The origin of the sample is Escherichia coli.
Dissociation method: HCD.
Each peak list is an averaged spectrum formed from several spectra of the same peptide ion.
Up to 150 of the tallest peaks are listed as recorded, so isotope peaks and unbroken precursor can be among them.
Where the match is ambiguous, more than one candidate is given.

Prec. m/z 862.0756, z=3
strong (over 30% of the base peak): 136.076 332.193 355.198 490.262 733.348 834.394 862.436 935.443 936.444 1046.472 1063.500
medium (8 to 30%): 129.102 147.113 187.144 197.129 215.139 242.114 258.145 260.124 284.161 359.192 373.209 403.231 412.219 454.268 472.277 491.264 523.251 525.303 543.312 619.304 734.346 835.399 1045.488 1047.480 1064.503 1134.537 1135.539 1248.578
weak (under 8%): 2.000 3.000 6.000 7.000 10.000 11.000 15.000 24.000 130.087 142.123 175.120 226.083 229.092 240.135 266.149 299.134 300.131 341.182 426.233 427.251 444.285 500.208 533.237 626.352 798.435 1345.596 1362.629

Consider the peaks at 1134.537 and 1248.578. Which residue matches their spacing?
For a gap of 114.041, the match is asparagine (N), with residue mass 114.043.

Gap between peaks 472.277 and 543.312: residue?
The spacing comes out at 71.035. That corresponds to alanine (A), residue mass 71.037.

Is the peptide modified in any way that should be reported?
No modifications to list.

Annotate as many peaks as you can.
129.102	y1-H2O
130.087	y1-NH3
136.076	imm(Y)
147.113	y1
187.144	a2
197.129	b2-H2O
215.139	b2
229.092	internal NN
242.114	internal TSA-H2O
258.145	y2-NH3
260.124	internal TSA
284.161	b3-H2O
300.131	internal NNA
332.193	y3
355.198	b4-H2O
359.192	internal TSAV
373.209	b4
403.231	y4
444.285	a5
454.268	b5-H2O
472.277	b5
490.262	y5
491.264	y5 13C
523.251	y10-H2O++
525.303	b6-H2O
543.312	b6
619.304	y6
626.352	b7-H2O
733.348	y7
734.346	y7 13C
834.394	y8
835.399	y8 13C
935.443	y9
936.444	y9 13C
1045.488	y10-H2O
1046.472	y10-NH3
1047.480	y10-NH3 13C
1063.500	y10
1064.503	y10 13C
1134.537	y11
1135.539	y11 13C
1248.578	y12
1345.596	y13-NH3
1362.629	y13

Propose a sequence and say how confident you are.
LTSAVATGSAYAENNAQTTNESAGQK
Assignment confidence: 0.99
Other candidates: none in contention